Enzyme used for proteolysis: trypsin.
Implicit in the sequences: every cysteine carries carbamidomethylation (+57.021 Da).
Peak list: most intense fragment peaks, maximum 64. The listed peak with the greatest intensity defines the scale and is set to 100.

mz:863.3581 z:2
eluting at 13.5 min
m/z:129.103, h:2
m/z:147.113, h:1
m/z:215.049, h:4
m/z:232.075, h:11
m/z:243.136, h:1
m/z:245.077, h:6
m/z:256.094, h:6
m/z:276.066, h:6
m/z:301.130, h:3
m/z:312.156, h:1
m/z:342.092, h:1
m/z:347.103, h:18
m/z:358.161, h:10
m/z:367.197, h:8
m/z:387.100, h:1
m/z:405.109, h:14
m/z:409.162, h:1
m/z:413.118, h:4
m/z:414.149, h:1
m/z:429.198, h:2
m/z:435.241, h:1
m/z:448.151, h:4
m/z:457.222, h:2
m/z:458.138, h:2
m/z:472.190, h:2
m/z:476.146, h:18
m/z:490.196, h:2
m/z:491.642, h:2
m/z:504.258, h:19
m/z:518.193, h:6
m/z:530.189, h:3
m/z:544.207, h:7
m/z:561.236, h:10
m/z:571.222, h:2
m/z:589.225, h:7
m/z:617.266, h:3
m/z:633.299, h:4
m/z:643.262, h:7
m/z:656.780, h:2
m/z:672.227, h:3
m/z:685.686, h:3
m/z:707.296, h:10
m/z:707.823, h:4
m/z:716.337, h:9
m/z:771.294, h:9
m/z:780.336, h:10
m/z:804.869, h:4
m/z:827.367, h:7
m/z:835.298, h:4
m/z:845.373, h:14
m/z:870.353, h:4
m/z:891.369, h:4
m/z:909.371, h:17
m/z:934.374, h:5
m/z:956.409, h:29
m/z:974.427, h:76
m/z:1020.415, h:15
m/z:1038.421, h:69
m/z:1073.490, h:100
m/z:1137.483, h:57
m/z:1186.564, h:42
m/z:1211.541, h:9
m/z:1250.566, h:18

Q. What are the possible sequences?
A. ACDELVEEM[Oxidation]EHYGK, firm, 99%

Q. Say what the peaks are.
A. 147.11: y1, 367.20: y3, 504.26: y4, 633.30: y5, 780.34: y6, 909.37: y7, 1038.42: y8, 1137.48: y9, 1250.57: y10, 232.08: b2, 347.10: b3, 476.15: b4, 589.23: b5, 129.10: y1-H2O, 716.34: y6-CH4SO, 891.37: y7-H2O, 974.43: y8-CH4SO, 1020.42: y8-H2O, 1073.49: y9-CH4SO, 458.14: b4-H2O, 571.22: b5-H2O, 448.15: a4, 561.24: a5, 358.16: DEL internal, 387.10: CDE-H2O internal, 405.11: CDE internal, 518.19: CDEL internal

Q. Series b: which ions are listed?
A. b2, b3, b4 and b5.

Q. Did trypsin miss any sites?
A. Missed cleavages: none.

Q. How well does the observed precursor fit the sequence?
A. The mass error is -0.3 ppm, as the calculated m/z is 863.3584.